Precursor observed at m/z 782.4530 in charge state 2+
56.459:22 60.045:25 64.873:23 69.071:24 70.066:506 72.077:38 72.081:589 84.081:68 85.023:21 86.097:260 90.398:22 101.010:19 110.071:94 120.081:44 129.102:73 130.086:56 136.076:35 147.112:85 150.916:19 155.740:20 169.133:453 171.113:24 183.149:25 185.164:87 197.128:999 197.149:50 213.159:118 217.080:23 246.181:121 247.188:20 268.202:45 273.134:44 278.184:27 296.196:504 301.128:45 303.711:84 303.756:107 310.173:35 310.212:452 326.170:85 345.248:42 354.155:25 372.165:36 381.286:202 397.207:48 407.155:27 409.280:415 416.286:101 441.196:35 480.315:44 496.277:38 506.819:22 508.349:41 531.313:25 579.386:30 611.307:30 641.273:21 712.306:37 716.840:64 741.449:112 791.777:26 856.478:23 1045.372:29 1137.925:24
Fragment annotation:
147.112 y(1)
246.181 y(2)
345.248 y(3)
416.286 y(4)
531.313 y(5)
741.449 y(7)
856.478 y(8)
197.128 b(2)
296.196 b(3)
409.280 b(4)
508.349 b(5)
579.386 b(6)
129.102 y(1)-H2O
130.086 y(1)-NH3
278.184 b(3)-H2O
169.133 a(2)
268.202 a(3)
381.286 a(4)
171.113 VA internal
185.164 VI-CO internal
213.159 VI internal
310.212 PVI internal
326.170 DPL internal
397.207 PLDA internal
441.196 DPLD internal
480.315 PVIVA internal
496.277 PLDAV internal
70.066 imm. P
72.081 imm. V
84.081 imm. K-NH3
86.097 imm. L/I
Matches:
  VPVIVAEDPLDAVVK, 99%
Modifications: none | Molecular formula: C72H122N16O22 | Theoretical neutral mass: 1562.8920 Da | Precursor error: -0.3 ppm | Protein match: Cell shape-determining protein MreB (mreB, A0ABM9MQR5) | Measured neutral mass: 1562.891 Da

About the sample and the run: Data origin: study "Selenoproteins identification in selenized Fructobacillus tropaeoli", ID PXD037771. Sample origin: Fructobacillus tropaeoli. Sample details: strain: CRL 2034; material: cell-free extract; medium: MRSf; time: 24 h growth; extract: size-exclusion chromatography selenium peak fraction, trypsin digest. Enzymatic digestion was performed using trypsin. Peptides were fragmented with HCD and the spectra were recorded on Q Exactive HF.